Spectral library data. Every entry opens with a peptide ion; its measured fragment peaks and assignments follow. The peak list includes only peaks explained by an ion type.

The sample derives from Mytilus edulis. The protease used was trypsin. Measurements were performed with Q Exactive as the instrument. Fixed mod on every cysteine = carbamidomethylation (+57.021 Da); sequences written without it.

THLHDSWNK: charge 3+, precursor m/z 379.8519
84.081 100 imm(K-17)
86.097 49 imm(L/I)
87.056 26 imm(N)
88.040 33 imm(D)
110.072 80 imm(H)
129.102 74 y1-18
130.086 26 y1-17
147.113 21 y1
159.092 50 imm(W)
211.119 5 a2
221.102 6 b2-18
239.114 30 b2
244.129 7 y2-17
245.132 11 b4(2+)
261.155 19 y2
302.645 13 b5(2+)
340.123 5 internal HDS
346.167 16 y8(3+)
352.196 17 b3
366.176 8 internal LHD
393.681 17 y6(2+)
447.234 7 y3
450.221 6 y7(2+)
453.208 5 internal LHDS
534.269 11 y4
649.293 13 y5
691.313 7 b6
Estimated probability: 99%